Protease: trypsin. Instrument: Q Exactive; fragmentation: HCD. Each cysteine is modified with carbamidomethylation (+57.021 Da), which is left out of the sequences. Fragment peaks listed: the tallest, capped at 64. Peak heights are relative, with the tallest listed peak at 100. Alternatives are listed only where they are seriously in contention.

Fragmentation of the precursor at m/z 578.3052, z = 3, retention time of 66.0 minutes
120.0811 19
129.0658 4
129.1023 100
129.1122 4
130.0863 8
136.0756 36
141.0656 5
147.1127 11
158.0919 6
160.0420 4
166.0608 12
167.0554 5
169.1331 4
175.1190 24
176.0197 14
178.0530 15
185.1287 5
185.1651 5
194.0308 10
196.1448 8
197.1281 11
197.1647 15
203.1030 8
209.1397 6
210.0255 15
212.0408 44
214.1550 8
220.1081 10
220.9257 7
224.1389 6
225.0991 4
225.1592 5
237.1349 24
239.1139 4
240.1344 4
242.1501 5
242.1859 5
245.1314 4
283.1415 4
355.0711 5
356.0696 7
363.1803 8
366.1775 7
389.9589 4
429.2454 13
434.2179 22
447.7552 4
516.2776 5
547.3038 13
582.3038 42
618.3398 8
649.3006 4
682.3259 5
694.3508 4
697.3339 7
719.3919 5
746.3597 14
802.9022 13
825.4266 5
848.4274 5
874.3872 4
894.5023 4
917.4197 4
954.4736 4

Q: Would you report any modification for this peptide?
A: Nope.

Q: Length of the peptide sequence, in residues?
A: Number of residues: 15.

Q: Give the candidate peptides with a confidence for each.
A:
1) KIQTREEETALAGMR, 0.99

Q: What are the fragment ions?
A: immonium R = 129.11; y1-NH3+ = 158.09; y1+ = 175.12; b2-NH3+ = 225.16; b2+ = 242.19; y3+ = 363.18; y4+ = 434.22; y5+ = 547.30; y6+ = 618.34; y12++ = 682.33; y7+ = 719.39; y13++ = 746.36; y14++ = 802.90; y8+ = 848.43